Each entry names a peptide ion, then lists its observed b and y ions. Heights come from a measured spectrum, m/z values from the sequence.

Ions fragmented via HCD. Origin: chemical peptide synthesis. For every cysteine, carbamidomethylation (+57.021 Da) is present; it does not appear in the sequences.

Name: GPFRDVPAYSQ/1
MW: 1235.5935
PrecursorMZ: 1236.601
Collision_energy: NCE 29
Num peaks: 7
458.251 24 b4+
565.262 91 y5+
573.278 100 b5+
672.346 63 b6+
840.436 20 b8+
1082.526 17 y9+
1090.532 28 b10+

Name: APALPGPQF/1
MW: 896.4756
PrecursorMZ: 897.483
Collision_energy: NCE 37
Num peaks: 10
166.086 3 y1+
169.097 67 b2+
240.134 80 b3+
294.145 20 y2+
353.218 11 b4+
391.198 100 y3+
448.219 36 y4+
507.293 2 b6+
545.272 90 y5+
658.356 6 y6+

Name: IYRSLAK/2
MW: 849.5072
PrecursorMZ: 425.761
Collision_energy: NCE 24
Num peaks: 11
147.113 100 y1+
218.150 14 y2+
277.155 3 b2+
369.219 7 y6++
418.266 3 y4+
433.256 4 b3+
520.288 4 b4+
574.367 11 y5+
633.372 28 b5+
704.409 95 b6+
737.430 23 y6+

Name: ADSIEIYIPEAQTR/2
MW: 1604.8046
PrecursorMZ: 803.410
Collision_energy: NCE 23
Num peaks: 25
175.119 1 y1+
187.071 1 b2+
274.103 4 b3+
276.167 1 y2+
387.187 5 b4+
404.225 1 y3+
475.262 2 y4+
516.230 14 b5+
545.798 1 y9++
604.305 1 y5+
610.320 1 y10++
629.314 16 b6+
666.862 1 y11++
701.358 100 y6+
710.378 1 y12++
792.377 21 b7+
814.442 30 y7+
905.461 18 b8+
977.505 53 y8+
1002.514 1 b9+
1090.589 20 y9+
1202.594 1 b11+
1219.632 17 y10+
1330.652 1 b12+
1332.716 1 y11+

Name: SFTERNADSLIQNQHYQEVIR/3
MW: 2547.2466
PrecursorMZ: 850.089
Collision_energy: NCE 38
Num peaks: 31
175.119 53 y1+
235.108 16 b2+
288.203 15 y2+
336.155 3 b3+
387.271 28 y3+
461.207 2 b8++
472.751 14 y7++
504.723 5 b9++
516.314 18 y4+
561.265 2 b10++
621.299 9 b5+
644.373 48 y5+
735.342 6 b6+
806.379 8 b7+
807.436 100 y6+
871.416 2 b15++
871.945 2 y14++
921.406 94 b8+
944.495 60 y7+
1008.438 69 b9+
1016.977 2 b17++
1072.553 18 y8+
1081.499 2 b18++
1121.522 63 b10+
1186.596 29 y9+
1234.606 22 b11+
1314.655 21 y10+
1362.665 9 b12+
1427.739 4 y11+
1476.708 10 b13+
1604.766 5 b14+

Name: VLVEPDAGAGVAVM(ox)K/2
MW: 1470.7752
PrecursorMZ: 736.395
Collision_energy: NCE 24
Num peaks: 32
147.113 2 y1+
213.160 53 b2+
294.148 7 y2+
312.228 33 b3+
393.217 4 y3+
410.223 1 y9++
441.271 36 b4+
464.254 10 y4+
467.737 1 y10++
516.263 59 y11++
538.324 1 b5+
563.322 1 y5+
580.784 11 y12++
620.344 8 y6+
630.319 9 y13++
653.350 1 b6+
686.861 3 y14++
691.381 3 y7+
724.388 3 b7+
748.402 10 y8+
781.409 1 b8+
819.439 6 y9+
852.446 2 b9+
909.468 1 b10+
934.466 3 y10+
1008.536 2 b11+
1031.519 100 y11+
1079.573 1 b12+
1160.562 19 y12+
1178.642 1 b13+
1259.630 12 y13+
1325.677 1 b14+

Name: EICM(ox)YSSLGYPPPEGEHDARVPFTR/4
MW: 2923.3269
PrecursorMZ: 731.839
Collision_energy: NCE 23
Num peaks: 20
175.119 2 y1+
403.165 1 b3+
423.751 5 y7++
504.251 2 y13+++
536.602 8 y14+++
568.953 100 y15+++
623.308 2 y16+++
707.347 3 y12++
755.873 6 y13++
804.400 30 y14++
852.926 79 y15++
894.741 1 y23+++
917.412 3 b24+++
932.435 2 y24+++
934.458 4 y16++
962.969 8 y17++
982.414 2 b17++
1000.411 3 b8+
1057.433 12 b9+
1220.496 7 b10+

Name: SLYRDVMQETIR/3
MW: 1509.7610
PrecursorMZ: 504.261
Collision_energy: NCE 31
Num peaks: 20
175.119 26 y1+
195.129 2 y3++
201.123 25 b2+
288.203 6 y2+
318.161 3 b5++
367.695 2 b6++
389.200 2 y6++
389.251 25 y3+
518.293 50 y4+
520.288 5 b4+
574.298 4 y9++
635.315 23 b5+
646.352 49 y5+
655.830 100 y10++
712.372 8 y11++
734.383 48 b6+
777.392 10 y6+
865.424 23 b7+
876.461 3 y7+
993.482 5 b8+

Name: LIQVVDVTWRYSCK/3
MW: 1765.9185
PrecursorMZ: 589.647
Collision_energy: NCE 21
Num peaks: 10
227.175 16 b2+
355.234 9 b3+
454.302 2 b4+
500.737 2 y7++
550.271 3 y8++
607.785 7 y9++
657.319 19 y10++
706.853 30 y11++
770.882 100 y12++
827.424 7 y13++

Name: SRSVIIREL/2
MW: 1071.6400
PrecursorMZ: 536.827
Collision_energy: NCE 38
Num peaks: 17
132.102 9 y1+
244.140 22 b2+
261.145 2 y2+
272.166 1 b5++
331.172 8 b3+
406.759 40 b7++
417.246 20 y3+
430.241 23 b4+
471.280 19 b8++
493.311 6 y8++
530.330 38 y4+
543.325 89 b5+
643.414 49 y5+
656.409 36 b6+
742.482 33 y6+
812.510 3 b7+
829.514 100 y7+

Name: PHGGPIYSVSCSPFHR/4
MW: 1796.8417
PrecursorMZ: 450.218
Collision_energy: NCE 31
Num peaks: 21
175.119 38 y1+
223.611 17 b5++
235.119 35 b2+
278.653 7 y4++
292.140 9 b3+
312.178 15 y2+
349.162 63 b4+
402.185 13 y6++
445.701 86 y7++
446.215 67 b5+
459.246 15 y3+
495.235 22 y8++
538.751 34 y9++
556.299 78 y4+
559.299 100 b6+
620.282 16 y10++
643.331 59 y5+
722.362 13 b7+
803.362 19 y6+
890.394 72 y7+
989.462 6 y8+

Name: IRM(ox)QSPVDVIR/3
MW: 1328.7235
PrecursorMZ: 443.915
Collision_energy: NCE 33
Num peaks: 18
175.119 21 y1+
209.118 1 b3++
270.192 7 b2+
273.147 5 b4++
288.203 9 y2+
316.663 14 b5++
349.713 19 y6++
365.189 8 b6++
387.271 36 y3+
417.228 8 b3+
502.298 100 y4+
545.286 15 b4+
601.367 39 y5+
608.827 1 y10++
632.318 36 b5+
698.420 85 y6+
785.452 3 y7+
943.467 1 b8+

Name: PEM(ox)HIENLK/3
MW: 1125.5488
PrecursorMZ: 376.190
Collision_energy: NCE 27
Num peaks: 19
147.113 77 y1+
227.103 19 b2+
256.102 37 b4++
260.197 15 y2+
308.687 30 y5++
312.644 14 b5++
374.138 23 b3+
374.240 32 y3+
377.165 31 b6++
377.216 46 y6++
434.187 74 b7++
450.734 26 y7++
490.729 9 b8++
503.282 100 y4+
511.197 66 b4+
515.255 45 y8++
616.366 70 y5+
624.281 13 b5+
867.367 22 b7+